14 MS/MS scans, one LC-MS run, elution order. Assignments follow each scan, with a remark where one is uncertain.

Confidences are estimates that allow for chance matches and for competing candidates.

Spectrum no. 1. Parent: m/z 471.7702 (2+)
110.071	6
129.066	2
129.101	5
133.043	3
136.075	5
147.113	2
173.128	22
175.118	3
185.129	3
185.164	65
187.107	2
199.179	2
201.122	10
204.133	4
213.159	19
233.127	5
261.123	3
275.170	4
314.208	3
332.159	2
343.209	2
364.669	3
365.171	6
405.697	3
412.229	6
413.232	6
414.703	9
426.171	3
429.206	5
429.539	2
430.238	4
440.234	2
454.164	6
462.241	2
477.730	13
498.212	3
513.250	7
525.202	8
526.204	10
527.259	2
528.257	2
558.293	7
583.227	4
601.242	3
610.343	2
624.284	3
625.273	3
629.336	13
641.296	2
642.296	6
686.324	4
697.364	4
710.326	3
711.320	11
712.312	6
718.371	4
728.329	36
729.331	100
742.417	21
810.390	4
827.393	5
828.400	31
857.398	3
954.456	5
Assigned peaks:
ion	m/z
a2	173.128
y1	175.118
b2	201.122
b3	314.208
y3	343.209
y4-H2O	412.229
y4	430.238
y5	558.293
y6	629.336
y7	742.417
Plausible peptides:
1. TVLAQSAPR (confidence 99%)

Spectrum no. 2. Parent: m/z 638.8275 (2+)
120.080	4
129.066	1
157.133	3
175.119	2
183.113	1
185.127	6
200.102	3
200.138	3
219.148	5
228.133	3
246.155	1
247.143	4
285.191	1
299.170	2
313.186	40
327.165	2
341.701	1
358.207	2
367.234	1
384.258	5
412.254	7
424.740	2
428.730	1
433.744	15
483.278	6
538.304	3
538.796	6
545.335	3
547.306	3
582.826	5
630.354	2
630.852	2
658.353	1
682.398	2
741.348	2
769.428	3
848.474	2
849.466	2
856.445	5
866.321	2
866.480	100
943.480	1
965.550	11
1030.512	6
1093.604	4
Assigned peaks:
ion	m/z
imm. F	120.080
a2	219.148
b2	247.143
y3	358.207
y9 2+	428.730
y7	658.353
y9	856.445
y10	943.480
y11	1030.512
Plausible peptides:
1. VFSSPTAAGTPNK (confidence 75%)
2. other (confidence 25%)

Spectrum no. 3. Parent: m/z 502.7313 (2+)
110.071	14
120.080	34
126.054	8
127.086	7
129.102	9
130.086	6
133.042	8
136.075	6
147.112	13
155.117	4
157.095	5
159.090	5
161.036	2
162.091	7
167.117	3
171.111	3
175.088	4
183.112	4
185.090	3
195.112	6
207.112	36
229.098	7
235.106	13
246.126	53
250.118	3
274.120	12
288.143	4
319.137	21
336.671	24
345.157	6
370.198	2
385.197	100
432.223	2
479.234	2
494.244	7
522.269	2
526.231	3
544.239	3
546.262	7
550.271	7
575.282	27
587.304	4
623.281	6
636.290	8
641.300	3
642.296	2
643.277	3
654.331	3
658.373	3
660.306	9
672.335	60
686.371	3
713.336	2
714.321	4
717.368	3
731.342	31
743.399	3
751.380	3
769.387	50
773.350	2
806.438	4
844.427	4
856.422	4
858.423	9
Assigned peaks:
ion	m/z
imm. H	110.071
a1	133.042
imm. Y	136.075
a2	246.126
b2	274.120
y2	319.137
b3	345.157
y3	432.223
y5	546.262
y6-NH3	643.277
y6	660.306
y7-NH3	714.321
y7	731.342
y8	844.427
Plausible peptides:
1. C(+57.02)LANGGIHY (confidence 99%)

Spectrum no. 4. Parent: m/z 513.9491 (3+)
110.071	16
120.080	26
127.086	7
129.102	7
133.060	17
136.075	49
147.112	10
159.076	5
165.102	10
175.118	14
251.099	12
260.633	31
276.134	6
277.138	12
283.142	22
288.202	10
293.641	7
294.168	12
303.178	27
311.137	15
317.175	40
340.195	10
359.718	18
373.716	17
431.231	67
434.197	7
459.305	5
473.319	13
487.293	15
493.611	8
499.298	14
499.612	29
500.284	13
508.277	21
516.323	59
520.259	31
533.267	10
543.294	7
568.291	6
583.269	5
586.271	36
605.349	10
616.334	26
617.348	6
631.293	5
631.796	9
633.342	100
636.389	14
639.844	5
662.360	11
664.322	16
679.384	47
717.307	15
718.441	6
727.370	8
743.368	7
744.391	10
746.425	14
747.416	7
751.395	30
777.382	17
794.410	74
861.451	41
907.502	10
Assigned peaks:
ion	m/z
imm. H	110.071
imm. Y	136.075
y1	175.118
b4 2+	260.633
b2-NH3	277.138
y2	288.202
b2	294.168
b5 2+	317.175
y5 2+	340.195
b6 2+	373.716
b7 2+	431.231
y3	459.305
y4-NH3	499.298
prec-NH3 3+	508.277
y4	516.323
b4	520.259
int(PELID)	568.291
a5	605.349
b5	633.342
y5-NH3	662.360
y5	679.384
b6	746.425
y6-NH3	777.382
y6	794.410
b7	861.451
y7	907.502
Plausible peptides:
1. HRPELIDYGK(+43.01)LR (confidence 90%)

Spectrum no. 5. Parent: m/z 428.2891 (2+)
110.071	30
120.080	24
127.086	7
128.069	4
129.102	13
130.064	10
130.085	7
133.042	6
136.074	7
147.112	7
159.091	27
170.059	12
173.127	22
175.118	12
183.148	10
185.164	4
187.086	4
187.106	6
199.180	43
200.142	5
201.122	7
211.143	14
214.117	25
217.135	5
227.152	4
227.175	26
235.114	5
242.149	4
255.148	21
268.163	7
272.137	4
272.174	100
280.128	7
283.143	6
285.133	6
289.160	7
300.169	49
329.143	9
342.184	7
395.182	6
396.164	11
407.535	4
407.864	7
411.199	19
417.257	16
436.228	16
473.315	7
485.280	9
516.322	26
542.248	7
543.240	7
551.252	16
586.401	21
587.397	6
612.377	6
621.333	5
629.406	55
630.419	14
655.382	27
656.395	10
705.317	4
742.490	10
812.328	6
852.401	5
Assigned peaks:
ion	m/z
y1	175.118
a2	199.180
b2	227.175
y3	417.257
y4	516.322
y5-NH3	612.377
y5	629.406
y6	742.490
Plausible peptides:
1. ILLVAK(+43.01)R (confidence 90%)

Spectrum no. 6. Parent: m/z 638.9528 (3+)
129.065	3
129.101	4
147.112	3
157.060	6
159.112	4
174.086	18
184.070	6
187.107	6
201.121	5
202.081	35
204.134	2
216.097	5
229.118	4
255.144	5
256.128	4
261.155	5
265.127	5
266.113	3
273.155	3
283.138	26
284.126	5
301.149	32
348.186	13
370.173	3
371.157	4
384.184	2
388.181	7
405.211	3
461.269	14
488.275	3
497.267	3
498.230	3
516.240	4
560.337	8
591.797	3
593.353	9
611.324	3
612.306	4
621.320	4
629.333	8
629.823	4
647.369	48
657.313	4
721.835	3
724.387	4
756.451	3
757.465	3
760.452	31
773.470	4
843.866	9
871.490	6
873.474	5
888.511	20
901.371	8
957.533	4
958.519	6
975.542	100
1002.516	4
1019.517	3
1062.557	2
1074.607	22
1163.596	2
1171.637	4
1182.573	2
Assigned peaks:
ion	m/z
a2	201.121
b2	229.118
y10 2+	591.797
y5	593.353
y11 2+	657.313
y12 2+	721.835
y6	724.387
y14 2+	843.866
y15 2+	901.371
y9	1019.517
y10	1182.573
Plausible peptides:
1. LDDEEMYSAHMPAHLR (confidence 90%)

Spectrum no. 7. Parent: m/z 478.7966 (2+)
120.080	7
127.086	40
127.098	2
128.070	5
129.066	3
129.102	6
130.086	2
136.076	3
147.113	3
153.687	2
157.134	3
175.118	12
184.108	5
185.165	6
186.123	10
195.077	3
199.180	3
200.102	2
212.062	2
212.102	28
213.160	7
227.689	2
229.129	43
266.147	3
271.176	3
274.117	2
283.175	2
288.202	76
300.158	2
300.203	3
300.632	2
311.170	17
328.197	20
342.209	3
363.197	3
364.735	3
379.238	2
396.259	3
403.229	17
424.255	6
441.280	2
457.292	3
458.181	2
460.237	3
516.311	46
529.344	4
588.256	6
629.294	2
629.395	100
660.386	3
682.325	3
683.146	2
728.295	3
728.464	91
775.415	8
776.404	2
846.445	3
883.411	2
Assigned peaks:
ion	m/z
y1	175.118
int(VL-CO)	185.165
b2-NH3	212.102
int(VL)	213.160
b2	229.129
y2-NH3	271.176
y2	288.202
a3	300.203
b3-NH3	311.170
b3	328.197
y6 2+	364.735
y3	403.229
b4-NH3	424.255
b4	441.280
y4	516.311
y5	629.395
y6	728.464
Plausible peptides:
1. GK(+43.01)VLIDIR (confidence 90%)

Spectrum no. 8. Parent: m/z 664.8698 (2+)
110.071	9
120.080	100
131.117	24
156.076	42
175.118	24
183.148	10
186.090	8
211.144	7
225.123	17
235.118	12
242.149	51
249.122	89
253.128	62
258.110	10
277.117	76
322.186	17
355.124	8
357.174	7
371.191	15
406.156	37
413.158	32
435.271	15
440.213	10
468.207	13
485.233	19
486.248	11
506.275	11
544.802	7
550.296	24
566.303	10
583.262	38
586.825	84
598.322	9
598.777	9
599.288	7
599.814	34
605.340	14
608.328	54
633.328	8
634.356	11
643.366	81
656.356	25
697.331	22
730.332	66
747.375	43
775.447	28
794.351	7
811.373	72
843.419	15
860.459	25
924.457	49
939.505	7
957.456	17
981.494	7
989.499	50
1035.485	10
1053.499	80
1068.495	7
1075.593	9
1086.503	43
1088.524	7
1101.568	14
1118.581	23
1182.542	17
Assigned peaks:
ion	m/z
y1	175.118
a2	183.148
b2	211.144
y4	506.275
y11-NH3 2+	599.814
y5	605.340
y11 2+	608.328
prec-NH3 2+	656.356
y7	775.447
y10-NH3	1101.568
Plausible peptides:
1. LPGDK(+43.01)GLVLMSR (confidence 35%)
2. other (confidence 65%)

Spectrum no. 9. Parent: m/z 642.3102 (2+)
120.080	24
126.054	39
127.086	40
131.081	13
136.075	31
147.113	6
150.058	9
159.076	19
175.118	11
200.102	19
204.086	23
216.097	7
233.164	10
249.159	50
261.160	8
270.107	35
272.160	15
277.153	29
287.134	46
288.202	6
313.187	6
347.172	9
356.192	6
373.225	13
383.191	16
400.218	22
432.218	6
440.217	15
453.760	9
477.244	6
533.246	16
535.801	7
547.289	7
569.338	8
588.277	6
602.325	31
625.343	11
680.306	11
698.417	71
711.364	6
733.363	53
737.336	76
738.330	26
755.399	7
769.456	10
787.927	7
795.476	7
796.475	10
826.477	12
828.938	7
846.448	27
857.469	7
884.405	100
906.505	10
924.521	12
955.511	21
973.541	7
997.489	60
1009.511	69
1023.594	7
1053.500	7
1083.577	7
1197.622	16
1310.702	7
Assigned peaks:
ion	m/z
imm. F	120.080
y1	175.118
b2-NH3	270.107
b2	287.134
y3-NH3	356.192
b3-NH3	383.191
b3	400.218
y4	533.246
b4	547.289
b6-H2O	733.363
y6	737.336
y7	884.405
y8	997.489
Plausible peptides:
1. DK(+43.01)LFGFC(+57.02)PTR (confidence 80%)
2. (+43.01)-DKLFGFC(+57.02)PTR (confidence 10%)

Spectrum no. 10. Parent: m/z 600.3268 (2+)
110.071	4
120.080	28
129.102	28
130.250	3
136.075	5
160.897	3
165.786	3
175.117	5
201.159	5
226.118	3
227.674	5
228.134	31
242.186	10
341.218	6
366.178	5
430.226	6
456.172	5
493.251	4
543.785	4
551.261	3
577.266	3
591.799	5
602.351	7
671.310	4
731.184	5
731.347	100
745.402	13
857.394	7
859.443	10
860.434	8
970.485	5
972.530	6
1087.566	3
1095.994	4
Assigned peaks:
ion	m/z
y1	175.117
b2	228.134
int(LK)	242.186
b3	341.218
y6 2+	366.178
y7 2+	430.226
y9 2+	543.785
y4	577.266
y6	731.347
y7	859.443
y8	972.530
Plausible peptides:
1. LNLKPGEC(+57.02)LR (confidence 99%)

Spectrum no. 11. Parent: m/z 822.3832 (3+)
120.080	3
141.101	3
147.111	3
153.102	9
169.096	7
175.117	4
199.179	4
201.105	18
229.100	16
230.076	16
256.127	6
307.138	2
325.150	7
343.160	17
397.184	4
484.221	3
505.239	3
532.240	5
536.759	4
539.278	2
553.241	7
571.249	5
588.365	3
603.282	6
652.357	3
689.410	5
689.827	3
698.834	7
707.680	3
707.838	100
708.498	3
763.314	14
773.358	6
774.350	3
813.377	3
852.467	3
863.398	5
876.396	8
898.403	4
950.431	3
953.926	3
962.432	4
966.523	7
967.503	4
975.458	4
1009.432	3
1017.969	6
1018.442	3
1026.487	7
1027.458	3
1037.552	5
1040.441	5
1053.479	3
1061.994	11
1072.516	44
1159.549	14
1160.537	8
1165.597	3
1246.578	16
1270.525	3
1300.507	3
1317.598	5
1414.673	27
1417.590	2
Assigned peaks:
ion	m/z
imm. F	120.080
y1	147.111
b2	230.076
b3-H2O	325.150
b3	343.160
y5	588.365
y6	689.410
y7	852.467
y15 2+	898.403
y16-NH3 2+	953.926
y16 2+	962.432
y8	966.523
y17-NH3 2+	1017.969
b9	1018.442
y17 2+	1026.487
y9	1037.552
y18-NH3 2+	1053.479
y18 2+	1061.994
y10	1165.597
b11	1300.507
Plausible peptides:
1. DNLAQQSFNMEQANYTIQSLK with a sodium ion in place of a proton (+21.982 Da); the site is not settled (confidence 90%)

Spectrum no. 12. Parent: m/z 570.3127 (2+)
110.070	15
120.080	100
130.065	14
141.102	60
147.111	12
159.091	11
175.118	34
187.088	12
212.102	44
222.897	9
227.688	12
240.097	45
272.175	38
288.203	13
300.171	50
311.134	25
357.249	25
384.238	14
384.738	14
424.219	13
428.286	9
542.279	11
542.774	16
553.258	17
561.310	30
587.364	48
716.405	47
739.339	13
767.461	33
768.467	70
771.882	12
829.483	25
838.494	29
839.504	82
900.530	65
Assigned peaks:
ion	m/z
imm. W	159.091
y1	175.118
a2	212.102
b2	240.097
int(WL-CO)	272.175
y2	288.203
int(WL)	300.171
b3	311.134
b4	424.219
b5	553.258
prec-H2O 2+	561.310
y4	587.364
y5	716.405
b6	739.339
y6	829.483
y7	900.530
Plausible peptides:
1. QE(-18.01)ALEWLIR (confidence 90%)

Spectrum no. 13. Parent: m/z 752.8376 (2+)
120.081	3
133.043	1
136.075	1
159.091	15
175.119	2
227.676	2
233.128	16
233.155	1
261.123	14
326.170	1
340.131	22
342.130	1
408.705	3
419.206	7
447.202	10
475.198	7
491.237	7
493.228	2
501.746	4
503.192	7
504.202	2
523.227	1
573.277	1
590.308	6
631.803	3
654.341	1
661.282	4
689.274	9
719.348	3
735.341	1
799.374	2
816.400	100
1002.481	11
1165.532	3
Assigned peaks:
ion	m/z
imm. Y	136.075
imm. W	159.091
y1	175.119
int(PY-CO)	233.128
int(PY)	261.123
int(PEV)	326.170
b3	340.131
y7 2+	408.705
int(PYW)	447.202
a4	475.198
y4	491.237
y8-NH3 2+	493.228
y8 2+	501.746
b4	503.192
y5-NH3	573.277
y5	590.308
y10 2+	631.803
a5	661.282
b5	689.274
y6	719.348
y7-NH3	799.374
y7	816.400
y8	1002.481
y9	1165.532
Plausible peptides:
1. C(+39.99)VPYWPEVGMQR (confidence 75%)
2. other (confidence 25%)

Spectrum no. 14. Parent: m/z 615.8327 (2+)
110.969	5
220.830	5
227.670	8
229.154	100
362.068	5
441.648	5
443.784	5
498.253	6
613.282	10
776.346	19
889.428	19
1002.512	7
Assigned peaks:
ion	m/z
y2	229.154
int(PETGL)	498.253
b6	613.282
b7	776.346
b8	889.428
b9	1002.512
Plausible peptides:
1. DPETGLYLLPL (confidence 90%)

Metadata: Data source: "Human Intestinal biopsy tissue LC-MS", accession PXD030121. In terms of species, the sample is from Homo sapiens. The digesting enzyme was trypsin. Fragmentation: HCD; instrument: Orbitrap Exploris 480.